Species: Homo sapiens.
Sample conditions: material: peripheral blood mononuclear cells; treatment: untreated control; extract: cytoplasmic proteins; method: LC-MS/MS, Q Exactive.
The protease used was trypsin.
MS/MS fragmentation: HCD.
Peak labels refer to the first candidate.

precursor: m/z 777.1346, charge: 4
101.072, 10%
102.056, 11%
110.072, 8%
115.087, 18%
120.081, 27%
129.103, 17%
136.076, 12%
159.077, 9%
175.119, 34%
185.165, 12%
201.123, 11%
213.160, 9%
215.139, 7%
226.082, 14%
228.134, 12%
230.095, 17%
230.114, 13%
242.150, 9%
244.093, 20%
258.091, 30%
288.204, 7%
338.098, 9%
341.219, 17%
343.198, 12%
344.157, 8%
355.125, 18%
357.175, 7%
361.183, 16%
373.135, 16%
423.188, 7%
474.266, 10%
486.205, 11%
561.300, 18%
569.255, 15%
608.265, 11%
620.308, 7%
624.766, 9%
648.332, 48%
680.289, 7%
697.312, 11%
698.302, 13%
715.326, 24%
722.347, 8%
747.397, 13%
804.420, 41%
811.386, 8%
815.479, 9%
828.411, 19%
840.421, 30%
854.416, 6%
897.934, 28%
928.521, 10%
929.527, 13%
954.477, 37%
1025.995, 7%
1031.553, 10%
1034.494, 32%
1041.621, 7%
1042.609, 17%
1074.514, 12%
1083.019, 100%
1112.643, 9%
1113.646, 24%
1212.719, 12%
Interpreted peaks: 1083.019 y19^2+; 648.332 y6; 804.420 y8; 954.477 y17^2+; 175.119 y1; 1034.494 y18^2+; 840.421 y15^2+; 258.091 int. PC[Carbamidomethyl]; 897.934 y16^2+; 120.081 imm(F); 715.326 b7; 244.093 b2; 828.411 b8; 561.300 y5; 355.125 b3-18; 230.095 int. PC[Carbamidomethyl]-28; 373.135 b3; 361.183 y3; 569.255 b5-18; 226.082 b2-18; 230.114 int. TGA; 698.302 b7-17; 747.397 y7; 1074.514 y19-17^2+; 343.198 int. ITGA; 228.134 int. NL; 486.205 int. PC[Carbamidomethyl]LD; 697.312 b7-18; 201.123 int. SL; 102.056 a1; 1031.553 y10; 474.266 y4; 159.077 int. TG; 242.150 int. GAL; 811.386 b8-17; 722.347 y19^3+; 344.157 y3-17; 215.139 int. IT; 357.175 int. NEI
Rank 1: ENEITGALLPC[Carbamidomethyl]LDESRFENLGVSSLGER (confidence 0.99)
Chemical formula: C131H213N37O48S
Intensity explained: 74%
Bonds covered: 17 of 27
From protein: Deoxynucleoside triphosphate triphosphohydrolase SAMHD1 (SAMHD1, Q9Y3Z3)
Location: 70-97
Species: Homo sapiens
Precursor neutral mass: 3104.509 Da
Order taken from the database: E1-N2, I4-A7, E14-E18, N19-L20, G26-E27